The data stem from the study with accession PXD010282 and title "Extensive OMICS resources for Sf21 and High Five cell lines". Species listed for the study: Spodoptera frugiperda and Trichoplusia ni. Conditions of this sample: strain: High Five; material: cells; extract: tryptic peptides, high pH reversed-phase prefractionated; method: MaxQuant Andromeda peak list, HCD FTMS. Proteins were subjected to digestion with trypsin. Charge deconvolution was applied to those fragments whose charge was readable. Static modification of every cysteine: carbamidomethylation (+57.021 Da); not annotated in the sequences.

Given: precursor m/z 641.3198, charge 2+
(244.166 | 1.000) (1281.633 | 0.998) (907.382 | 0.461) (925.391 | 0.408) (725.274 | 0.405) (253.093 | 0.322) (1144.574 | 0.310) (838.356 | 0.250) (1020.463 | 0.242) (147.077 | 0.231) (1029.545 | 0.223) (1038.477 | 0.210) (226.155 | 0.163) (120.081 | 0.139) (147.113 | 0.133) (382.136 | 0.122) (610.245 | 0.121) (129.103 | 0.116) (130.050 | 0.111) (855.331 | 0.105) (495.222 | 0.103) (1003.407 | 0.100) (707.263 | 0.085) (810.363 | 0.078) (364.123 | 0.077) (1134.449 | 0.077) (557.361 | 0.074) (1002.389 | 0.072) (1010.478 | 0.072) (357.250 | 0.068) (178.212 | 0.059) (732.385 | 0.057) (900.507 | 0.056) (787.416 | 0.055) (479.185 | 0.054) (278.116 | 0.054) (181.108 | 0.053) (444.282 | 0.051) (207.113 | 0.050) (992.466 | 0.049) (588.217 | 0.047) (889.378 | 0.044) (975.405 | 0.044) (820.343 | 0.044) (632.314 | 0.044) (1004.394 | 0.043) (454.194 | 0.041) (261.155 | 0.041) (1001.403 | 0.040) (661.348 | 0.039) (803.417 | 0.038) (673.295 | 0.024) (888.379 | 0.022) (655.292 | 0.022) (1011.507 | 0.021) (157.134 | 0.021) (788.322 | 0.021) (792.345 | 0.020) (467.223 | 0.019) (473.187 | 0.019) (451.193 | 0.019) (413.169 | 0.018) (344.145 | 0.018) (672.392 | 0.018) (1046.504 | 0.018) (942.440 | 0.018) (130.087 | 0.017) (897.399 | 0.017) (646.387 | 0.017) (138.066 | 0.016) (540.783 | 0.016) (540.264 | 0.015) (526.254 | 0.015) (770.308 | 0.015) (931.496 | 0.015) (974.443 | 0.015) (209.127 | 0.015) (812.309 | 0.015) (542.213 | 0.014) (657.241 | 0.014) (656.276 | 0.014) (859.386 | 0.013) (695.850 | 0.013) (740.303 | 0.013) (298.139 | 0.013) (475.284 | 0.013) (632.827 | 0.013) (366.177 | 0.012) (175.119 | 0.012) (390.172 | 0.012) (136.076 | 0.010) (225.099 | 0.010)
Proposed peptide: HDEIDDISLPK (confident, 99%)
Modified residues: none
Chemical formula: C55H88N14O21
Theoretical neutral mass: 1280.6248 Da
Intensity explained: 76%
Bond coverage: 10 of 10
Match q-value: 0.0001
Species: Trichoplusia ni
Residues the ladder does not order: none
Fragment matches: 244.166 = y2; 1281.633 = parent; 907.382 = b8-H2O; 925.391 = b8; 725.274 = b6; 253.093 = b2; 1144.574 = y10; 838.356 = b7; 1020.463 = b9-H2O; 1029.545 = y9; 1038.477 = b9; 226.155 = y2-H2O; 147.113 = y1; 382.136 = b3; 610.245 = b5; 129.103 = y1-H2O; 495.222 = b4; 707.263 = b6-H2O; 810.363 = a7; 364.123 = b3-H2O; 557.361 = y5; 1010.478 = a9; 357.250 = y3; 900.507 = y8; 787.416 = y7; 444.282 = y4; 820.343 = b7-H2O; 632.314 = parent-H2O^2; 454.194 = b8-H2O^2; 467.223 = a4; 473.187 = int DEID; 344.145 = int IDD; 672.392 = y6; 130.087 = y1-NH3; 897.399 = a8; 225.099 = a2